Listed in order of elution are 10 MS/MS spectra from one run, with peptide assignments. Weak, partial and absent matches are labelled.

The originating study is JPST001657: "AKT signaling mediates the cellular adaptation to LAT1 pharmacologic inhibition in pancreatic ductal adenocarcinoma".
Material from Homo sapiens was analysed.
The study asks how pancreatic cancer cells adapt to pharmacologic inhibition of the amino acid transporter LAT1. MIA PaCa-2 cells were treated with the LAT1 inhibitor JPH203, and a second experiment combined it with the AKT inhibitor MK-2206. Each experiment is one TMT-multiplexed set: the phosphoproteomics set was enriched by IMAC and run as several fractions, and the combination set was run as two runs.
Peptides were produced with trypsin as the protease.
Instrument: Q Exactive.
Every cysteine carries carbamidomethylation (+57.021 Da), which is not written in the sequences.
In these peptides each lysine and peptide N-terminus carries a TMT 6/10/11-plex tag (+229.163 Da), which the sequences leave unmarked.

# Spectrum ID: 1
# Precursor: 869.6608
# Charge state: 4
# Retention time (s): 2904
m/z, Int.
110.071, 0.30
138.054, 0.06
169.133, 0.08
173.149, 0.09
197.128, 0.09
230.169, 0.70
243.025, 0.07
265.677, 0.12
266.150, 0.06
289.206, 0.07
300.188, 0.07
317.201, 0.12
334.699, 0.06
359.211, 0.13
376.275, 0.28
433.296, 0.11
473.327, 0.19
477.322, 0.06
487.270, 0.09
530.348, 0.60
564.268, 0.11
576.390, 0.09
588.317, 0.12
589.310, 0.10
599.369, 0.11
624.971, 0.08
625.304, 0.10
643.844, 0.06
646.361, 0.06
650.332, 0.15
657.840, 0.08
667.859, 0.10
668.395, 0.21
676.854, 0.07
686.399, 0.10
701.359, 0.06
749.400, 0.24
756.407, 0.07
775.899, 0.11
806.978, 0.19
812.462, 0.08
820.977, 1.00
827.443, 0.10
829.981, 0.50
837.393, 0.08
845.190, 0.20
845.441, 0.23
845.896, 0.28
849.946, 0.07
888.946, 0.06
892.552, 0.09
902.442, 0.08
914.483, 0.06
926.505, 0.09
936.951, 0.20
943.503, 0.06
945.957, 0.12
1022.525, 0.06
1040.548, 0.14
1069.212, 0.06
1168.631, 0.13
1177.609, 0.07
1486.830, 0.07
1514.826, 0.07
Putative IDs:
  SPSSPAAVNHHSSSDISPVSNESTSSS[Phospho]PGK: highly likely
Chemical formula: C135[13C]8H230N39[15N]2O57P; Intensity explained: 45%; Specificity: one end was not made by the enzyme
Interpreted peaks: {"110.071": "imm H", "230.169": "tag ion", "265.677": "y3++", "289.206": "a1", "300.188": "y4-H3PO4++", "317.201": "b1", "376.275": "y1", "433.296": "y2", "530.348": "y3", "564.268": "b15+++", "588.317": "b4", "589.310": "b10++", "599.369": "y4-H3PO4", "657.840": "b11++", "686.399": "y5-H3PO4", "701.359": "b12++", "756.407": "b6", "827.443": "b7", "837.393": "b15-NH3++", "845.896": "b15++", "902.442": "b16++", "926.505": "b8", "936.951": "b17-H2O++", "945.957": "b17++", "1040.548": "b9", "1177.609": "b10"}

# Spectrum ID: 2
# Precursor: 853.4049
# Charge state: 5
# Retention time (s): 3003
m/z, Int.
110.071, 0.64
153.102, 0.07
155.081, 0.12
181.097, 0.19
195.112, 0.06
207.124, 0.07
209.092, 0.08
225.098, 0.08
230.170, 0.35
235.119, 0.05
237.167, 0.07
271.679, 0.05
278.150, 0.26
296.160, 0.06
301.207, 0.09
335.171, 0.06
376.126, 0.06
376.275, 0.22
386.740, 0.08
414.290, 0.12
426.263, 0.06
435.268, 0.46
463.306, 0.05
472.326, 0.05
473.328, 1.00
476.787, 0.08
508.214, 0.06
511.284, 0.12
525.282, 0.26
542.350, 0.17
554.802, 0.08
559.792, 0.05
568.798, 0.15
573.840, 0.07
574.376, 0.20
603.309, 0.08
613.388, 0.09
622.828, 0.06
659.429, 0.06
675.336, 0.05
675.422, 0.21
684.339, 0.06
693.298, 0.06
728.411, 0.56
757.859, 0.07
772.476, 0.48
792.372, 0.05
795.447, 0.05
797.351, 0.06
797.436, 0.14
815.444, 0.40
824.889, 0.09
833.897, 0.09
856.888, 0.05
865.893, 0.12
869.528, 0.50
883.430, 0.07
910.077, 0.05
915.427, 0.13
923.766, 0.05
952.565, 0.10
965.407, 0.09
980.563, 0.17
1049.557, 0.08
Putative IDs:
  ALQADSPHSSSGM[Oxidation]SEVHSPGEHSGQSQGPPT[Phospho]PPTTPK with an M+1 precursor: highly likely
Chemical formula: C170[13C]8H280N49[15N]2O66PS; Intensity explained: 84%
Interpreted peaks: {"110.071": "imm H", "155.081": "int PG", "195.112": "int PP", "207.124": "int PH-CO", "225.098": "int HS", "230.170": "tag ion", "235.119": "int PH", "237.167": "y2++", "278.150": "int PPT-H2O", "296.160": "int PPT", "301.207": "b1", "376.126": "int PPT[Phospho]", "376.275": "y1", "386.740": "y5++", "414.290": "b2", "426.263": "y6-H2O++", "435.268": "y6++", "473.328": "y2", "476.787": "y7-H3PO4++", "508.214": "int PGEHS", "525.282": "b8++", "542.350": "b3", "559.792": "b9-H2O++", "568.798": "b9++", "573.840": "y9-H3PO4++", "574.376": "y3", "603.309": "b10-H2O++", "613.388": "b4", "622.828": "y9++", "675.336": "b12-H2O++", "675.422": "y4", "684.339": "b12++", "728.411": "b5", "757.859": "b13++", "772.476": "y5", "792.372": "b14-H2O++", "797.436": "b6-H2O", "815.444": "b6", "856.888": "b15-H2O++", "865.893": "b15++", "869.528": "y6", "915.427": "b16++", "952.565": "y7-H3PO4", "1049.557": "b8"}

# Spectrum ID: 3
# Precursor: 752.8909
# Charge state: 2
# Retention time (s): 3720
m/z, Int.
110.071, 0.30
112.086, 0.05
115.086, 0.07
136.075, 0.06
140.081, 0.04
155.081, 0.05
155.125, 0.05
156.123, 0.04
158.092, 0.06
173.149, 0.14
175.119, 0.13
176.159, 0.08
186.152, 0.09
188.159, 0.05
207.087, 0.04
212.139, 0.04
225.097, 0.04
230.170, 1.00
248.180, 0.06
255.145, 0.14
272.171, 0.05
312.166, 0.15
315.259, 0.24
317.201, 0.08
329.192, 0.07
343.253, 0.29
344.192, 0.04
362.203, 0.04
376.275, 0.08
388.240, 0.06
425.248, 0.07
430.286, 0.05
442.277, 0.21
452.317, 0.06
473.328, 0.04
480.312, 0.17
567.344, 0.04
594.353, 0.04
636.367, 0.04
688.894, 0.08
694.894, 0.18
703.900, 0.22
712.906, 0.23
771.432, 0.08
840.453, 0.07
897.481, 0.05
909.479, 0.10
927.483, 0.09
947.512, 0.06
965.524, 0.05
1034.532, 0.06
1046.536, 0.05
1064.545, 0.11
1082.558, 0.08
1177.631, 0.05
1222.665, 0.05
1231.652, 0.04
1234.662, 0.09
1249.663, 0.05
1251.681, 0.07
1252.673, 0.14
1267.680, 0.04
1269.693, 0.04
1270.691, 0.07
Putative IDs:
  LHSS[Phospho]SLELGPR: highly likely
Chemical formula: C59[13C]4H107N17[15N]O22P; Intensity explained: 59%
Interpreted peaks: {"110.071": "imm H", "112.086": "imm R-NH3", "155.081": "int GP", "158.092": "y1-NH3", "175.119": "y1", "207.087": "int HS-H2O", "225.097": "int HS", "230.170": "tag ion", "255.145": "y2-NH3", "272.171": "y2", "312.166": "y3-NH3", "315.259": "a1", "329.192": "y3", "343.253": "b1", "362.203": "b5-H3PO4++", "425.248": "y4-NH3", "442.277": "y4", "452.317": "a2", "480.312": "b2", "567.344": "b3", "636.367": "b4-H3PO4", "703.900": "p-H3PO4++", "771.432": "y7", "840.453": "y8-H3PO4", "927.483": "y9-H3PO4", "965.524": "b7-H3PO4", "1064.545": "y10-H3PO4"}

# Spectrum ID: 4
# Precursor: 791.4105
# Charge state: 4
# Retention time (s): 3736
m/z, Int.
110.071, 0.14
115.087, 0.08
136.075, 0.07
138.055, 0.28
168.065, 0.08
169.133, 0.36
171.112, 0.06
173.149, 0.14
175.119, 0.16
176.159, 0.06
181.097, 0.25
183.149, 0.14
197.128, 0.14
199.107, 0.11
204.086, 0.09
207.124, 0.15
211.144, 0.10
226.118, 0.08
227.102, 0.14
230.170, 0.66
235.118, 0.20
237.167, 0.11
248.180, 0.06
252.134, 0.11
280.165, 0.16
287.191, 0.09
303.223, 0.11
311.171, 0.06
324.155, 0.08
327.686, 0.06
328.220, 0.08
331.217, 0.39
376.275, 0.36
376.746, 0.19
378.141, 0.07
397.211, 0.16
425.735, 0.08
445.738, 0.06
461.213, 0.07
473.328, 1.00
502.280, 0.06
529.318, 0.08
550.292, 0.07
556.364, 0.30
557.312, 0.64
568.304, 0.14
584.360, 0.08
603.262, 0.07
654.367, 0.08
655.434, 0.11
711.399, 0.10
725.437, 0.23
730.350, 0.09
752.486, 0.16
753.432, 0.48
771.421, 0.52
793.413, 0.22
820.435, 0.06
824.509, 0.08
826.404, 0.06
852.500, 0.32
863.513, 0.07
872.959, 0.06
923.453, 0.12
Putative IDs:
  TPEPVVPTAPEPHPTTSTDQPVT[Phospho]PK with an M+1 precursor: highly likely
Chemical formula: C132[13C]8H224N31[15N]2O47P; Intensity explained: 67%
Interpreted peaks: {"110.071": "imm H", "169.133": "int PV-CO", "171.112": "int PT-CO", "181.097": "int PT-H2O", "197.128": "int PV", "199.107": "int PT", "207.124": "int PH-CO", "226.118": "int QP", "227.102": "int PE", "230.170": "tag ion", "235.118": "int PH", "237.167": "y2++", "303.223": "a1", "324.155": "int PEP", "328.220": "y4-H3PO4++", "331.217": "b1", "376.275": "y1", "376.746": "y5-H3PO4++", "378.141": "int PVT[Phospho]", "425.735": "y5++", "461.213": "int PEPH", "473.328": "y2", "529.318": "a3", "556.364": "y3-H3PO4", "557.312": "b3", "603.262": "int PTTSTD", "654.367": "b4", "655.434": "y4-H3PO4", "725.437": "a5", "752.486": "y5-H3PO4", "753.432": "b5", "824.509": "a6", "852.500": "b6"}

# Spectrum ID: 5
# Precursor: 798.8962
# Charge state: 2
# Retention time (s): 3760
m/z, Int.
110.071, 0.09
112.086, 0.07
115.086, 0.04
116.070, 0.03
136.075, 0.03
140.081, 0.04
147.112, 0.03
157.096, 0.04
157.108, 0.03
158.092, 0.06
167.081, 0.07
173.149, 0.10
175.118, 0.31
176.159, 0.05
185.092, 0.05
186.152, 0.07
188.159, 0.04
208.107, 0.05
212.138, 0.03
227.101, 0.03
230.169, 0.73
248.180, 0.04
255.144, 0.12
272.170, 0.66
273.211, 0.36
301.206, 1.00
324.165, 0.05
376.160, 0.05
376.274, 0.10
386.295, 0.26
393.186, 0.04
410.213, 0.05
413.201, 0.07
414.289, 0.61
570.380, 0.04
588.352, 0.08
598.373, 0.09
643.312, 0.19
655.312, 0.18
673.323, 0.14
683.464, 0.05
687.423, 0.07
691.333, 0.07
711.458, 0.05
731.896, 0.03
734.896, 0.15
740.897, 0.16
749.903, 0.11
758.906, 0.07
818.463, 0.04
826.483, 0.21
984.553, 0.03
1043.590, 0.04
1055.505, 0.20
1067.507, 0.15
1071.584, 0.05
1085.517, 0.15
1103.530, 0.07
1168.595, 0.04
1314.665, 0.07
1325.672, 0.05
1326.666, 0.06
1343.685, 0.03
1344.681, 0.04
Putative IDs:
  ALPSLN[Deamidated]T[Phospho]GSSSPR: more likely than not
Interpreted peaks: {"112.086": "imm R-NH3", "157.096": "int PS-CO", "157.108": "y1-H2O", "158.092": "y1-NH3", "167.081": "int PS-H2O", "175.118": "y1", "185.092": "int PS", "230.169": "tag ion", "255.144": "y2-NH3", "272.170": "y2", "273.211": "a1", "301.206": "b1", "386.295": "a2", "413.201": "int PSLN[Deamidated]", "414.289": "b2", "570.380": "a4", "598.373": "b4", "673.323": "y7-H3PO4", "683.464": "a5", "711.458": "b5", "749.903": "p-H3PO4++", "826.483": "b6", "1085.517": "y11-H3PO4"}

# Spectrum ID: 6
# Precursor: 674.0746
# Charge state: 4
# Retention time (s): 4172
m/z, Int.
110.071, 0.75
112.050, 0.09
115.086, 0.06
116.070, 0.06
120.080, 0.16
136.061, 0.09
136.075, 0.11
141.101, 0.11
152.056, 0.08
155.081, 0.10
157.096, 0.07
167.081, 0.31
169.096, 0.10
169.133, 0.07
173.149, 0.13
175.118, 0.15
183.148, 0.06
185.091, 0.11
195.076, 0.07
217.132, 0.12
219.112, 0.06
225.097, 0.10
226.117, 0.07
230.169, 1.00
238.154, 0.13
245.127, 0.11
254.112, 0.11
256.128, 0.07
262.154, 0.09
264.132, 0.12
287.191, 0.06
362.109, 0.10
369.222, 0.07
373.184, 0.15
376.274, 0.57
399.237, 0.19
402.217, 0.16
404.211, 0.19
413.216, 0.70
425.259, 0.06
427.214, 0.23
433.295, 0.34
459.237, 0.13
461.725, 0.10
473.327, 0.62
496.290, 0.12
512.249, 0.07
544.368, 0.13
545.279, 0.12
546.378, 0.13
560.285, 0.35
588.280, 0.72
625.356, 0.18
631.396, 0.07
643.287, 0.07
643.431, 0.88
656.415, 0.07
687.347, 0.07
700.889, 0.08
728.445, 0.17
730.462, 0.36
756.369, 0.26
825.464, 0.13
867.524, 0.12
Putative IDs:
  GDGEVS[Phospho]PSTEDAPFQHSPLGK: almost certain
Chemical formula: C108[13C]8H180N27[15N]2O42P; Intensity explained: 51%; Specificity: one end was not made by the enzyme
Interpreted peaks: {"110.071": "imm H", "120.080": "imm F", "230.169": "tag ion", "287.191": "b1", "373.184": "int PFQ", "376.274": "y1", "402.217": "b2", "425.259": "y6-H2O++", "433.295": "y2", "459.237": "b3", "546.378": "y3", "560.285": "a4", "588.280": "b4", "643.431": "y4", "687.347": "b5", "730.462": "y5", "756.369": "b6-H3PO4", "867.524": "y6"}

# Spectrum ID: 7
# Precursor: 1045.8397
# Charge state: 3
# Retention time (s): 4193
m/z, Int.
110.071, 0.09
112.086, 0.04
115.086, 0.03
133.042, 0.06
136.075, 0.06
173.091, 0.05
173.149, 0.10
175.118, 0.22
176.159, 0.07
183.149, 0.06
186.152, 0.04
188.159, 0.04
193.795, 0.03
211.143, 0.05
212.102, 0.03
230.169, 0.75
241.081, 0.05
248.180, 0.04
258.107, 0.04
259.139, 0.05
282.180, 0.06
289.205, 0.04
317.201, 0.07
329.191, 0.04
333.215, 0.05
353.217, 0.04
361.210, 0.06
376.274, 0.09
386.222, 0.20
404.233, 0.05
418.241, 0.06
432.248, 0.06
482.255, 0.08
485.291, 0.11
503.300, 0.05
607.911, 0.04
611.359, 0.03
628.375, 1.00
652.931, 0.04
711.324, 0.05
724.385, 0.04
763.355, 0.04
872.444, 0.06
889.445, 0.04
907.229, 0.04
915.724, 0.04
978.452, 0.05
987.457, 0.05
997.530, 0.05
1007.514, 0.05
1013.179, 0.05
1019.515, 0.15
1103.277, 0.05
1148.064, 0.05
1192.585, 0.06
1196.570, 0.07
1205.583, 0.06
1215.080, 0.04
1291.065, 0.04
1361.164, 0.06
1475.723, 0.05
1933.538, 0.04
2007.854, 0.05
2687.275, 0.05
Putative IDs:
  SSVQEECVS[Phospho]TISSSKDEDPLAATR with an M+1 precursor: less likely
  SSVQEECVSTISS[Phospho]SKDEDPLAATR with an M+1 precursor: less likely
  SSVQEECVSTIS[Phospho]SSKDEDPLAATR with an M+1 precursor: less likely
  SSVQEECVSTISSS[Phospho]KDEDPLAATR with an M+1 precursor: less likely
Interpreted peaks (first sequence): {"112.086": "imm R-NH3", "133.042": "imm C(cam)", "175.118": "y1", "230.169": "tag ion", "259.139": "y2-NH3", "282.180": "int PLA", "289.205": "a1", "317.201": "b1", "329.191": "y3-H2O", "353.217": "int PLAA", "386.222": "b2-H2O", "404.233": "b2", "418.241": "y4", "485.291": "b3-H2O", "503.300": "b3", "628.375": "y6", "872.444": "y8", "889.445": "b6"}

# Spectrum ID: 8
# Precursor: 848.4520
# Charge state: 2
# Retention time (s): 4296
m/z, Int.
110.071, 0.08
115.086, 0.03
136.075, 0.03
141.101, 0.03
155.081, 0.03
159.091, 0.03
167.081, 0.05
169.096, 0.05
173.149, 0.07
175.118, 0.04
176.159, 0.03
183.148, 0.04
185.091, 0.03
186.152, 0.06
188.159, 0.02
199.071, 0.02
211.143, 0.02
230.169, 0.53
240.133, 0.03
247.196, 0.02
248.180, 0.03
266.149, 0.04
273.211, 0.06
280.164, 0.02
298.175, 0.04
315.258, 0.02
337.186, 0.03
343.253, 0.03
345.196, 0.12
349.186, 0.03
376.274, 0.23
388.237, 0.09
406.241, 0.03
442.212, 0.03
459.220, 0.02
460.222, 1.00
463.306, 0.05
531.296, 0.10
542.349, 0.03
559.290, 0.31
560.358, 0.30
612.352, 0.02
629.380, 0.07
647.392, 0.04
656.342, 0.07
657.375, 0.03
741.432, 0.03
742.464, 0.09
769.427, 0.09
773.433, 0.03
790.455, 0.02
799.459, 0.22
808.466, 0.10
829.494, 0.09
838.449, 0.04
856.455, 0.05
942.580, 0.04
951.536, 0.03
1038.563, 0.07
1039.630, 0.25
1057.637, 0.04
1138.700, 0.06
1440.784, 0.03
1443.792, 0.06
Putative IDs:
  DDVPLSLS[Phospho]PSK: almost certain
Chemical formula: C66[13C]8H125N14[15N]2O26P; Intensity explained: 76%; Specificity: one end was not made by the enzyme
Interpreted peaks: {"167.081": "int PS-H2O", "183.148": "int PL-CO", "185.091": "int PS", "211.143": "int PL", "230.169": "tag ion", "280.164": "int PLS-H2O", "298.175": "int PLS", "345.196": "b1", "376.274": "y1", "442.212": "b2-H2O", "460.222": "b2", "463.306": "y2", "531.296": "a3", "542.349": "y3-H2O", "559.290": "b3", "560.358": "y3", "629.380": "y4-H3PO4", "656.342": "b4", "741.432": "a5", "742.464": "y5-H3PO4", "769.427": "b5", "799.459": "p-H3PO4++", "829.494": "y6-H3PO4", "838.449": "b6-H2O", "856.455": "b6", "942.580": "y7-H3PO4", "951.536": "b7-H2O", "1038.563": "b8-H3PO4", "1039.630": "y8-H3PO4", "1138.700": "y9-H3PO4"}

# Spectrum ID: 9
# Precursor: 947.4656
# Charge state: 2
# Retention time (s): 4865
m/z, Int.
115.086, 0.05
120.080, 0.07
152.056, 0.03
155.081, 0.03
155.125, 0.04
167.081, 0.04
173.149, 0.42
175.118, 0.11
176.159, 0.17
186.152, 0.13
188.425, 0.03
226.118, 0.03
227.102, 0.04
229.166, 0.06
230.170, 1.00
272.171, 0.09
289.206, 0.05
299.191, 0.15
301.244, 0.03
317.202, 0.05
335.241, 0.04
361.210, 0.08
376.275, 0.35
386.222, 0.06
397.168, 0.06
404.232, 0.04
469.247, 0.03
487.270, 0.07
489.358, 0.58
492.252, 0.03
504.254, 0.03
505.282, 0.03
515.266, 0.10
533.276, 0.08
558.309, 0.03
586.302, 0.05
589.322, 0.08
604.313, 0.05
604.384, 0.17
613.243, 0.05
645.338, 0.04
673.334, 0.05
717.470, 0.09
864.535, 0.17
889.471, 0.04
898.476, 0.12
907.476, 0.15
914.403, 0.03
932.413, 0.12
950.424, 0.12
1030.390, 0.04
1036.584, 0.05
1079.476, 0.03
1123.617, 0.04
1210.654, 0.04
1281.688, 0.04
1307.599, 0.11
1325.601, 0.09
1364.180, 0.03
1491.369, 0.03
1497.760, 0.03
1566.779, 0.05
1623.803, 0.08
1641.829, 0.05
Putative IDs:
  S[Phospho]SEASSGDFLDLK: highly likely
Chemical formula: C73[13C]8H131N16[15N]2O31P; Intensity explained: 55%; Specificity: one end was not made by the enzyme
Interpreted peaks: {"120.080": "imm F", "230.170": "tag ion", "376.275": "y1", "386.222": "b2-H3PO4", "397.168": "b1", "489.358": "y2", "515.266": "b3-H3PO4", "586.302": "b4-H3PO4", "604.384": "y3", "613.243": "b3", "673.334": "b5-H3PO4", "717.470": "y4", "864.535": "y5", "898.476": "p-H3PO4++", "932.413": "b8-H3PO4", "1030.390": "b8", "1036.584": "y7", "1079.476": "b9-H3PO4", "1123.617": "y8", "1210.654": "y9", "1281.688": "y10", "1307.599": "b11-H3PO4", "1497.760": "y12"}

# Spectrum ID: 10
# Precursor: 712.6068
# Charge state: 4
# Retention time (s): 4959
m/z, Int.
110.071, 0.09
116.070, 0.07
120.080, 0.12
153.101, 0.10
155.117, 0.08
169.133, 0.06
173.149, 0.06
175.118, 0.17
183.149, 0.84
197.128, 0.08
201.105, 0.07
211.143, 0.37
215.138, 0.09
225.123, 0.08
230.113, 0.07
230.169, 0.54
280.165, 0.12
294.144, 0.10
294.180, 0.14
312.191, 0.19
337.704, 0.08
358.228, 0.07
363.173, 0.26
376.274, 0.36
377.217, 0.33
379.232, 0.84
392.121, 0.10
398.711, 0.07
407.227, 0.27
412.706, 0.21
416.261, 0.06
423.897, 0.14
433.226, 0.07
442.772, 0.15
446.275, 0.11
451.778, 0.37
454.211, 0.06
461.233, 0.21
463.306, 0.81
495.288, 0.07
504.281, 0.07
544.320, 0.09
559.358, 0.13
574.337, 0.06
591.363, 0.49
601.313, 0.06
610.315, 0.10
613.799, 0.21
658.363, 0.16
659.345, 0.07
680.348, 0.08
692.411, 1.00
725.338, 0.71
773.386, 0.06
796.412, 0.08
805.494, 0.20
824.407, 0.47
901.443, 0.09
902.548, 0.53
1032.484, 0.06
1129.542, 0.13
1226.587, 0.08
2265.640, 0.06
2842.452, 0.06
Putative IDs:
  AGHDDVPPLS[Phospho]PLLPPMQN[Deamidated]NQIQR: more likely than not
  AGHDDVPPLS[Phospho]PLLPPMQNN[Deamidated]QIQR: less likely
Interpreted peaks (first sequence): {"110.071": "imm H", "175.118": "y1", "230.169": "tag ion", "294.180": "int VPP", "358.228": "b2", "363.173": "b5++", "412.706": "b6++", "416.261": "y3", "454.211": "int PPMQ", "461.233": "b7++", "495.288": "b3", "544.320": "y4", "610.315": "b4", "613.799": "y10++", "658.363": "y5", "725.338": "b5", "773.386": "y6", "796.412": "a6", "824.407": "b6", "901.443": "y7", "1032.484": "y8", "1129.542": "y9", "1226.587": "y10"}